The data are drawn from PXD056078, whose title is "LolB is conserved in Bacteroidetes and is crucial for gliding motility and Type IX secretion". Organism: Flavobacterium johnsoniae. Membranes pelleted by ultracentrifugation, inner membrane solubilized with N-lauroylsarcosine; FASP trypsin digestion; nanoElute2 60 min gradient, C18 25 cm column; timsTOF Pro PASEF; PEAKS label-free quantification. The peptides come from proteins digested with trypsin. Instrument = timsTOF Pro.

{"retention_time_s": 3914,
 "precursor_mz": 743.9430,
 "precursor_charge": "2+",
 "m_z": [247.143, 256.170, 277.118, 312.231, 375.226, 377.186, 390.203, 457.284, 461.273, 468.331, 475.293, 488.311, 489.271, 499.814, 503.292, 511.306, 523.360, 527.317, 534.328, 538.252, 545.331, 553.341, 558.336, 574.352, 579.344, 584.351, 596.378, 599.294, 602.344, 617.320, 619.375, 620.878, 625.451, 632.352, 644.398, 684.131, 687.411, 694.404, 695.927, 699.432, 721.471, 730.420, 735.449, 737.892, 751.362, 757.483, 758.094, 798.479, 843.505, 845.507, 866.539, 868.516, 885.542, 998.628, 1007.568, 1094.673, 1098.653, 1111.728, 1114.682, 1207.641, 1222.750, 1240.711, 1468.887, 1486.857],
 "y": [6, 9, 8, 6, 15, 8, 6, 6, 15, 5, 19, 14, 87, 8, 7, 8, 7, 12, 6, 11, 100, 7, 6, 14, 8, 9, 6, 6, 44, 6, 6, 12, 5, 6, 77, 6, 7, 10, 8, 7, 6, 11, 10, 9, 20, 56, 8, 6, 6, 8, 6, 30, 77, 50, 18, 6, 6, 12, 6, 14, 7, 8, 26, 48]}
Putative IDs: {"VFELLQLVGLVEK": 0.99}
PTMs: none
Molecular formula: C71H119N15O19
Measured neutral mass: 1485.871 Da
Peak labels:
b2: 247.143
int. FE: 277.118
y3: 375.226
int. FEL: 390.203
a4: 461.273
y4: 488.311
b4: 489.271
y9++: 499.814
y5-H2O: 527.317
y5: 545.331
b5-H2O: 584.351
b5: 602.344
y11++: 620.878
y6: 644.398
y12++: 694.404
b6: 730.420
prec-NH3++: 735.449
y7: 757.483
b7: 843.505
y8-NH3: 868.516
y8: 885.542
y9: 998.628
b10-H2O: 1094.673
y10: 1111.728
y11-H2O: 1222.750